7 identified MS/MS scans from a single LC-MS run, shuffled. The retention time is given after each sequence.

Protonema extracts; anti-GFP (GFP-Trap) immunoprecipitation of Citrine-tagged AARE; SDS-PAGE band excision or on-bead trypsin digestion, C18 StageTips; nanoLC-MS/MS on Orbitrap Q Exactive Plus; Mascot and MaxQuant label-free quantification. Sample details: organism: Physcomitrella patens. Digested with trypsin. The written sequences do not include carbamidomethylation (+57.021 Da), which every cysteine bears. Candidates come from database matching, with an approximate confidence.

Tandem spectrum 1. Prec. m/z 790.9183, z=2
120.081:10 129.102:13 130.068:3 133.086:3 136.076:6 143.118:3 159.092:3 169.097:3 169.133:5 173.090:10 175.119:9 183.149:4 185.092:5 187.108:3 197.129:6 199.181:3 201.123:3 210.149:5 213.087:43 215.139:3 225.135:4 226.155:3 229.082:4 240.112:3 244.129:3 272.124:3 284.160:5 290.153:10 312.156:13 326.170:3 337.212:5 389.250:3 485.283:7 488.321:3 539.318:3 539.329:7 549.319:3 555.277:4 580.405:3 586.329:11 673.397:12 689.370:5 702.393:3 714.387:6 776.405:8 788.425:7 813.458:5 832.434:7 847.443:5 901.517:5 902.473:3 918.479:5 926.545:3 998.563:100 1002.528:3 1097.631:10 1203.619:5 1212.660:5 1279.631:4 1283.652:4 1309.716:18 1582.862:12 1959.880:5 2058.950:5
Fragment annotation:
175.119  y1
244.129  a3
272.124  b3
312.156  internal-VPD
326.170  internal-PLD
389.250  y3
488.321  y4
549.319  y10^2+
673.397  y6
788.425  y7
901.517  y8
998.563  y9
1097.631  y10
1212.660  y11
1309.716  y12
Assignment: DGVPDVPLDNAVLTR
Probability: 0.99
tR = 40.8 min

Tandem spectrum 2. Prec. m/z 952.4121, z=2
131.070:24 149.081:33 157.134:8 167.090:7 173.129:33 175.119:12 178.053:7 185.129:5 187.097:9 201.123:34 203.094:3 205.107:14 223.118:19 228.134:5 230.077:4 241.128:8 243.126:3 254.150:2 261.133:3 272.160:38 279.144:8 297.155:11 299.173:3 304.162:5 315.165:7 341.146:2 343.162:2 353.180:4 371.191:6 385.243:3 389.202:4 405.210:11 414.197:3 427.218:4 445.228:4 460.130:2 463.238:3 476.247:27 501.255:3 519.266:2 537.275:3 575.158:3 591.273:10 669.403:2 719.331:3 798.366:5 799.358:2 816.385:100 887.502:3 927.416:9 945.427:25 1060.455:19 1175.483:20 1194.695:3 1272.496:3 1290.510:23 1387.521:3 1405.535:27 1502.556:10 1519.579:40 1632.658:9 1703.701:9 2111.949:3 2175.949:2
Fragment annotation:
157.134  internal-IA-28
173.129  a2
175.119  y1
185.129  internal-IA
201.123  b2
228.134  internal-LN
230.077  internal-ND
254.150  b3-18
272.160  b3
299.173  internal-ALN
304.162  y2
341.146  internal-PQD
343.162  internal-LND
385.243  b4
405.210  y3
414.197  internal-ALND
460.130  internal-NDDD
476.247  y4
591.273  y5
719.331  y6
799.358  y7-17
816.385  y7
927.416  y8-18
945.427  y8
1060.455  y9
1175.483  y10
1272.496  y11-18
1290.510  y11
1387.521  y12-18
1405.535  y12
1502.556  y13-17
1519.579  y13
1632.658  y14
1703.701  y15
Assignment: SIALNDDDDEPQDATER
Probability: 0.99
tR = 31.0 min

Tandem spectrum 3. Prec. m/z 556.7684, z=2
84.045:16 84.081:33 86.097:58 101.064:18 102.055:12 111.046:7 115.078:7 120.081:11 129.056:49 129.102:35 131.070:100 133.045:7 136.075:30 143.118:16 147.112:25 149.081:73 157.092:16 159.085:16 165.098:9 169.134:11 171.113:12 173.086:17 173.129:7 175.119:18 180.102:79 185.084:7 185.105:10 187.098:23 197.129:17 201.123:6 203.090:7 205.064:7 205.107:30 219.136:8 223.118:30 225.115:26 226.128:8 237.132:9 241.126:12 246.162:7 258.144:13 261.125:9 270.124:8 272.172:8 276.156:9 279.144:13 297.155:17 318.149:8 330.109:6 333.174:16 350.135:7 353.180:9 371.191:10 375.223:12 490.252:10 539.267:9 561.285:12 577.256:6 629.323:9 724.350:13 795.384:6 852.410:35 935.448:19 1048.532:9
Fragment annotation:
84.045  immonium E-18
84.081  immonium K-17
86.097  immonium L/I
102.055  immonium E
129.102  y1-18
136.075  immonium Y
147.112  y1
197.129  b2-64
258.144  y2-18
261.125  b2
276.156  y2
318.149  b3
350.135  internal-YAD
375.223  y3
490.252  y4
561.285  y5
724.350  y6
795.384  y7
852.410  y8
935.448  y9-64
Assignment: LM[Oxidation]GAYADVEK
Probability: 0.99
tR = 28.8 min

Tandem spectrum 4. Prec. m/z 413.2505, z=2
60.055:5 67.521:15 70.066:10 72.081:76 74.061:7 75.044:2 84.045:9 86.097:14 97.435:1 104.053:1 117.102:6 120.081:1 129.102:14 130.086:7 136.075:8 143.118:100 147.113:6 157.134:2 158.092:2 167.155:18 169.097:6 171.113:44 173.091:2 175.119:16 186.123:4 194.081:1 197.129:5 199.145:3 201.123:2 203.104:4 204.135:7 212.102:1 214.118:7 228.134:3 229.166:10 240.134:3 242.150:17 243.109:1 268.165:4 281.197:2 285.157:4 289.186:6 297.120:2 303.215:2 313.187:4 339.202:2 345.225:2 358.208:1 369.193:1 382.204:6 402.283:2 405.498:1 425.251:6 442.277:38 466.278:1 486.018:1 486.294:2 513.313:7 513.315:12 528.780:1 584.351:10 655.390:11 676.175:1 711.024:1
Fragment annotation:
70.066  immonium P
72.081  immonium V
143.118  a2
158.092  y1-17
169.097  internal-AP
171.113  b2
175.119  y1
214.118  internal-AAA
240.134  internal-AAP
242.150  b3
268.165  internal-PAV
313.187  b4
339.202  internal-APAV
345.225  y3
425.251  y4-17
442.277  y4
513.315  y5
584.351  y6
655.390  y7
Assignment: AVAAAPAVR
Probability: 0.99
tR = 26.9 min

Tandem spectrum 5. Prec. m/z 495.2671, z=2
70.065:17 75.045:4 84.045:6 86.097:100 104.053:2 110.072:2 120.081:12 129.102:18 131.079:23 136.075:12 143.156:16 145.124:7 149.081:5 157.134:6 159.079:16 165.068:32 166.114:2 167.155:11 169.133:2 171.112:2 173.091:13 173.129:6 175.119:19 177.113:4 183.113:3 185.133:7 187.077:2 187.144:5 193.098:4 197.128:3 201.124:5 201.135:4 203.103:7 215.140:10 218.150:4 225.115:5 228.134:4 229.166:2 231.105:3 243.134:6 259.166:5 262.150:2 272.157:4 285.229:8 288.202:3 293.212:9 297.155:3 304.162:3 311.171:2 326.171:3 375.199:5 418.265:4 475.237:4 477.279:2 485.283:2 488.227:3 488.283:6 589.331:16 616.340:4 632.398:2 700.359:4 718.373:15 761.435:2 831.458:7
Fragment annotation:
84.045  immonium E-18
86.097  immonium L/I
131.079  a2
159.079  b2
175.119  y1
187.144  internal-TI-28
197.128  internal-TI-18
215.140  internal-TI
243.134  internal-LE
272.157  b3
304.162  y2
375.199  y3
488.283  y4
589.331  y5
700.359  y6-18
718.373  y6
831.458  y7
Assignment: SALETIAER
Probability: 0.99
tR = 31.6 min

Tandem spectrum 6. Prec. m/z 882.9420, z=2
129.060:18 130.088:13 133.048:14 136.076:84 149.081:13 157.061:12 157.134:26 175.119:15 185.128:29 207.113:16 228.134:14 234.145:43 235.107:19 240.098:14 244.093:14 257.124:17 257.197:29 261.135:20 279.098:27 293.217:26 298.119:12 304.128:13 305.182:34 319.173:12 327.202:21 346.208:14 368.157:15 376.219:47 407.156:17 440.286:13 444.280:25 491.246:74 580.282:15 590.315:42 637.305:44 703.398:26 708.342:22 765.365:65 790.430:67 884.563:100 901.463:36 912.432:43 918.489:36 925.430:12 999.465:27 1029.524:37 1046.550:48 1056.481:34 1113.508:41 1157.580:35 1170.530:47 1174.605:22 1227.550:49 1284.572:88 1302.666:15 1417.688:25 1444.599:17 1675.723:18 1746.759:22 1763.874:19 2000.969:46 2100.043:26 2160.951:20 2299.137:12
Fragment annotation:
130.088  y1-17
136.076  immonium Y
157.134  a2
185.128  b2
234.145  y2
305.182  y3
376.219  y4
407.156  internal-YDQ
491.246  y5
590.315  y6
703.398  y7
790.430  y8
901.463  y9-17
918.489  y9
1029.524  y10-17
1046.550  y10
1174.605  y11
1302.666  y12
1417.688  y13
Assignment: LAYDQQQQSLVDAASK
Probability: 0.99
tR = 33.9 min

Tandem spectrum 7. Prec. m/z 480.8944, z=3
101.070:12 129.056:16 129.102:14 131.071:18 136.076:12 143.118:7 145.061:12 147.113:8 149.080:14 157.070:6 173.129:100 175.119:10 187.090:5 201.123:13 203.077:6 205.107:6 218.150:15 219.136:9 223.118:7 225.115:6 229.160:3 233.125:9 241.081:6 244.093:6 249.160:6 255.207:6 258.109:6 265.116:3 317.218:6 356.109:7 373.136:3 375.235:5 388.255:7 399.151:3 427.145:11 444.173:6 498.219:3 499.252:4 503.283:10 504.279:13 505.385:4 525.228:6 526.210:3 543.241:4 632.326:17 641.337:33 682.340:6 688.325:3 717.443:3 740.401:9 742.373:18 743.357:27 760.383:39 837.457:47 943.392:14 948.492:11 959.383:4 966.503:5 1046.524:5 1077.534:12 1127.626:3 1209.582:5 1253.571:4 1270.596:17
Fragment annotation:
101.070  immonium Q
145.061  b2
175.119  y1
373.136  internal-DQE
375.235  y3
504.279  y4
641.337  y5
740.401  y6
837.457  y7
948.492  y8-18
966.503  y8
1077.534  y9-17
1209.582  y10
Assignment: SGSDQEPVHEVTR
Probability: 0.99
Probably mixed in: SIQEDAVAK [z=2] - y1 147.113, b2 201.123, y2 218.150, y3 317.218, y4 388.255, y5 503.283, y6 632.326, b7 743.357, y7 760.383
tR = 26.1 min